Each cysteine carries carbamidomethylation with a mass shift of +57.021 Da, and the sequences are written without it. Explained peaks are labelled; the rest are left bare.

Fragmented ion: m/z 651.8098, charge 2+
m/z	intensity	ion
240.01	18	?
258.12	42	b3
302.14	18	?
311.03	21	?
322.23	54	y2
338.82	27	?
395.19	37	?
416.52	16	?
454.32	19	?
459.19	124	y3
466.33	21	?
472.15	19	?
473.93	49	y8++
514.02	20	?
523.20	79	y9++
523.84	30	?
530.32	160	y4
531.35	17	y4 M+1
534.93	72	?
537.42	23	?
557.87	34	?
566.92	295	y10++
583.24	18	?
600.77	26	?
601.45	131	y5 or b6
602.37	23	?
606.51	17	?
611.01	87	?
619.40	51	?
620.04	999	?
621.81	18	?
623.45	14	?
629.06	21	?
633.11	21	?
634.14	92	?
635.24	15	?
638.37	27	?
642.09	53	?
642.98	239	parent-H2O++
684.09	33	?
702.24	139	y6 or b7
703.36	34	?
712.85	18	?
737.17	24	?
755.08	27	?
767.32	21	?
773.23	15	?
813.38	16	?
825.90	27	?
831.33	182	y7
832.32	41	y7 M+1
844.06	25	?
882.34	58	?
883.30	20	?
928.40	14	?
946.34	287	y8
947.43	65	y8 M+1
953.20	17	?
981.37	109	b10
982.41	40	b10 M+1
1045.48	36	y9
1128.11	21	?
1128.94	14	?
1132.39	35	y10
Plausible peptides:
  GLSVDETAAHM(+15.99)R: 99%
Mods: oxidation on M11
Elemental formula: C52H87N17O20S
Calculated monoisotopic mass: 1301.6034 Da
Intensity explained: 49%
Bond coverage: 7 of 11
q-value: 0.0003
Protein: Methylmalonyl-CoA mutase (Amuc_1984, B2UNS9)
Organism: Akkermansia muciniphila
Observed mass: 1301.605 Da

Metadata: The sample was obtained from Akkermansia muciniphila ATCC BAA-835. The sample: strain: Muc T (ATCC BAA-835); material: cells; genotype: wild type; medium: basal medium with 0.5% purified mucin; time: 15 h. Digestion was done with trypsin. Note that the data were acquired on LTQ Orbitrap with CID fragmentation. The fragment scans are low resolution (about ±0.5 m/z).